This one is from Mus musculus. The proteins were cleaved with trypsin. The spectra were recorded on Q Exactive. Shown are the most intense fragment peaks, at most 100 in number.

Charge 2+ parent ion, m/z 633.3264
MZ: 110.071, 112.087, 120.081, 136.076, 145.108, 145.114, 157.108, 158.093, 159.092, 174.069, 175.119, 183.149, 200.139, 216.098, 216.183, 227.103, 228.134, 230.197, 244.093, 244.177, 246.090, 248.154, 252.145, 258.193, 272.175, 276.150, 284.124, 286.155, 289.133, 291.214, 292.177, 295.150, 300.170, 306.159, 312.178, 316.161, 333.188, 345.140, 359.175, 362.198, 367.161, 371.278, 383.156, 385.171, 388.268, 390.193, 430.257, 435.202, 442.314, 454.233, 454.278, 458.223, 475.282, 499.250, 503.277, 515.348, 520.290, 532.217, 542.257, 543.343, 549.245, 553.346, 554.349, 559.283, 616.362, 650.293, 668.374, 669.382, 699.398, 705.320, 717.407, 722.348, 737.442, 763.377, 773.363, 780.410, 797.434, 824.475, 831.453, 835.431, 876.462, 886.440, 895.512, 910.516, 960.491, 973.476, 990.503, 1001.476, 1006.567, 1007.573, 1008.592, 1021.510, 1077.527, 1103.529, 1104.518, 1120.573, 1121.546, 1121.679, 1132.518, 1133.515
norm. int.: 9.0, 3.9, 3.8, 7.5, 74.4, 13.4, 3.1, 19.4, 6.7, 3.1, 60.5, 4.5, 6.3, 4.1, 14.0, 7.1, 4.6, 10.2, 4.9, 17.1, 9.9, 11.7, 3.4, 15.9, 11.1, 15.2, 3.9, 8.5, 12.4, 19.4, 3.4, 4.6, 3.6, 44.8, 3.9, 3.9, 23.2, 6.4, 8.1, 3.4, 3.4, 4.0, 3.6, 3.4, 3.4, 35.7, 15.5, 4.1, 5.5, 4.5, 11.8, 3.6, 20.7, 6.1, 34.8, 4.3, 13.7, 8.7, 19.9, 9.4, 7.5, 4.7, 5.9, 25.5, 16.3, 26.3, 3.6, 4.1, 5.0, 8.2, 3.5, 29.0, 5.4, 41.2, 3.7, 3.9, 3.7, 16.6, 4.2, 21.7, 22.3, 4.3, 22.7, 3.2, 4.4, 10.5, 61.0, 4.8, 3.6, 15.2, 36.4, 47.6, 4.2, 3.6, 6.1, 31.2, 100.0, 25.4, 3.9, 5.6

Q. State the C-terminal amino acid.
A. R (arginine).

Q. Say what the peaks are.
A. {"112.087": "immonium R-NH3", "145.108": "tag ion", "157.108": "y1-H2O", "158.093": "y1-NH3", "175.119": "y1", "248.154": "a1", "276.150": "b1", "289.133": "y2-NH3", "306.159": "y2", "345.140": "int. TNE", "362.198": "a2", "390.193": "b2", "435.202": "y3", "458.223": "int. LTNE", "475.282": "a3", "503.277": "b3", "532.217": "y4-NH3", "549.245": "y4", "616.362": "b4", "650.293": "y5", "699.398": "b5-H2O", "717.407": "b5", "763.377": "y6", "831.453": "b6", "876.462": "y7", "960.491": "b7", "973.476": "y8-NH3", "990.503": "y8"}

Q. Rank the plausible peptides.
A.
#1 (+144.10)-MNILTNEMR, confident, 99%

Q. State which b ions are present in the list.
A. b1, b2, b3, b4, b5, b6 and b7.

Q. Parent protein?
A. Dynein axonemal heavy chain 17 (Dnah17, Q69Z23), residues 4257 to 4265.